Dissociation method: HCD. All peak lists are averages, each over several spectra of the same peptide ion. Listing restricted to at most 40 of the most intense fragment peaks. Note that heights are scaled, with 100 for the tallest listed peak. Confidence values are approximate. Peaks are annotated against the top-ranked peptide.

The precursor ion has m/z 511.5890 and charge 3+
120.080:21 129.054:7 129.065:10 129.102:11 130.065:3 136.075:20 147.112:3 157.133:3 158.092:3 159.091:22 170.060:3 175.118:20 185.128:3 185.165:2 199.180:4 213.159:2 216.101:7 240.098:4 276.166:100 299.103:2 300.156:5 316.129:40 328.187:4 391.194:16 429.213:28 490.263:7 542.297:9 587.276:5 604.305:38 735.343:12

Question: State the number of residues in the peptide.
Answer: 12 residues in total.

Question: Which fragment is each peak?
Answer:
175.118: y1
276.166: y2
391.194: y3
490.263: y4
604.305: y5
735.343: y6
316.129: b2
429.213: b3
542.297: b4
158.092: y1-17
587.276: y5-17
159.091: immonium W

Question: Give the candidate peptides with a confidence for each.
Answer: WELLQQMNVDTR (secure, 99%)

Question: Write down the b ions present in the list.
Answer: b2, b3 and b4.

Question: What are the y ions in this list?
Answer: y1, y2, y3, y4, y5 and y6.